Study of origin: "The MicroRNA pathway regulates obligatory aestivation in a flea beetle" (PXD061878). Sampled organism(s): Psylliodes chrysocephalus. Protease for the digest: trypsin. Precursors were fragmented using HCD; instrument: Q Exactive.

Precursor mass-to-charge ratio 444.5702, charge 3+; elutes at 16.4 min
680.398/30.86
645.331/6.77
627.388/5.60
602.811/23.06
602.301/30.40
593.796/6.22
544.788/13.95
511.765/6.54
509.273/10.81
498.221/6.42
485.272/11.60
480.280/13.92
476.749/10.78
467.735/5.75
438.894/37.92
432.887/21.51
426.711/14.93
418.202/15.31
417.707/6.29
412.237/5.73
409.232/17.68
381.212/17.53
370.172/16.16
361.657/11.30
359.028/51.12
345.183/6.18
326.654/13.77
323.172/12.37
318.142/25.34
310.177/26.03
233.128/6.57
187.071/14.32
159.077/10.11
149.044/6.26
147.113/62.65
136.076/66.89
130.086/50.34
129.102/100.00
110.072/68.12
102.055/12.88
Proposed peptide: KDAAEHSLVAYK, 0.99
Modified residues: none | Formula: C59H94N16O19 | Monoisotopic mass: 1330.6881 Da | Precursor mass error: +0.5 ppm | Intensity explained: 81% | Protein match: 14-3-3 protein epsilon (PSYICH_LOCUS3145, A0A9P0CH04) | Species: Psylliodes chrysocephalus | Order not shown by the fragments: A4-E5
Peak identities: 147.113 y_1+ +K, 310.177 y_2+ +Y, 381.212 y_3+ +A, 480.280 y_4+ +V, 680.398 y_6+ +SL, 409.232 y_7++ +H, 509.273 y_9++ +AE, 544.788 y_10++ +A, 602.301 y_11++ +D, 326.654 b_6++, 370.172 b_7++ +S, 426.711 b_8++ +L, 511.765 b_10++ +VA, 129.102 y_1-H2O+, 130.086 y_1-NH3+, 593.796 y_11-NH3++, 498.221 b_5-NH3+, 318.142 b_6-NH3++, 361.657 b_7-NH3++, 417.707 b_8-H2O++, 418.202 b_8-NH3++, 467.735 b_9-NH3++, 438.894 p-NH3+++, 159.077 int DA-CO, 187.071 int DA, 102.055 immonium E, 110.072 immonium H, 136.076 immonium Y